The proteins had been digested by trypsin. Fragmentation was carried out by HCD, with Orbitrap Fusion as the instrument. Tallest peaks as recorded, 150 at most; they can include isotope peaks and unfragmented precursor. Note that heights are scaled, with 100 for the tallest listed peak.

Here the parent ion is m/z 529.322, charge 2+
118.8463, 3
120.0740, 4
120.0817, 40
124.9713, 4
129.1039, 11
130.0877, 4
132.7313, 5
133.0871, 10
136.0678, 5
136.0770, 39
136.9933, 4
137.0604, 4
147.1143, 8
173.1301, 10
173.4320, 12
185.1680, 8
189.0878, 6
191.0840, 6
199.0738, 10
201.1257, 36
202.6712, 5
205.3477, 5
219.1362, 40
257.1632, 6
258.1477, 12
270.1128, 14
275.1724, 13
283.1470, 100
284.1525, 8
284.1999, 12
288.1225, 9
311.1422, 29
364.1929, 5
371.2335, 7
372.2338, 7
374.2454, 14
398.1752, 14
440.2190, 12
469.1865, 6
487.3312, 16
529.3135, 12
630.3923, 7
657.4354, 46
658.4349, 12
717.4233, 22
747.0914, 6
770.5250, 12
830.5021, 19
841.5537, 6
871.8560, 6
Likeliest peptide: ESALGILVQK - 99%
Monoisotopic mass: 1056.6179 Da
Explained intensity: 31%
Bond coverage: 7 of 9
Measured neutral mass: 1056.629 Da
Residues whose order the peaks leave open: E1-S2, G5-I6
Annotated peaks: 657.4354: y6, 487.3312: y4, 270.1128: b3-18, 374.2454: y3, 275.1724: y2, 258.1477: y2-17, 770.5250: y7, 440.2190: b5-18, 284.1999: internal LGI, 658.4349: y6 13C, 129.1039: y1-18, 199.0738: b2-18, 288.1225: b3, 147.1143: y1, 841.5537: y8, 257.1632: y2-18, 189.0878: a2, 130.0877: y1-17